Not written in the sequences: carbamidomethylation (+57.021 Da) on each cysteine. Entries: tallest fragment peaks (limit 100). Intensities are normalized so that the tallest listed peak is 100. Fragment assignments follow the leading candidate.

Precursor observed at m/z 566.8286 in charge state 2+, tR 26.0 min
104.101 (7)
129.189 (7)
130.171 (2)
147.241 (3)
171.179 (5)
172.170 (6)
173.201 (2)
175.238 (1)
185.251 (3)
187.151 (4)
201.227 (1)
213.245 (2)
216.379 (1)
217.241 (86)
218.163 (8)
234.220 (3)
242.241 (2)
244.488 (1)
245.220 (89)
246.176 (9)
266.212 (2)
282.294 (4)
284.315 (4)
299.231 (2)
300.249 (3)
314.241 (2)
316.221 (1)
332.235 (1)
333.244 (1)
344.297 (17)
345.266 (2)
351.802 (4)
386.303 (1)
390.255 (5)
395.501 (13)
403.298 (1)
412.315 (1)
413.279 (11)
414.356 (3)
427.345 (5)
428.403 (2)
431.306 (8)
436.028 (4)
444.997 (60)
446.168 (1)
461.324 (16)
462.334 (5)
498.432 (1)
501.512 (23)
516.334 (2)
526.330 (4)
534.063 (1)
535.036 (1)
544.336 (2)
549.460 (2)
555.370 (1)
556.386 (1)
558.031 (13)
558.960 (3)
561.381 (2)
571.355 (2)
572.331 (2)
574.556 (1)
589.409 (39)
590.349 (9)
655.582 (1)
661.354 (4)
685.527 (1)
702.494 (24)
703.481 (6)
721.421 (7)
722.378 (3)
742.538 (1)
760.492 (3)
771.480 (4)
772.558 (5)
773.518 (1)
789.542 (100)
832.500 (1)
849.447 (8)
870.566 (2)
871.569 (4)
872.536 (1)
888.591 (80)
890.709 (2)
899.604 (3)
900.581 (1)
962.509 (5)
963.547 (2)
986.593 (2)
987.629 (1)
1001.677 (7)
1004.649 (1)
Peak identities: -
Match: MLVSIQARSK (tentative)
Precursor neutral mass: 1131.643 Da

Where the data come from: The spectra were recorded with HCD fragmentation. The peptides are synthetic standards.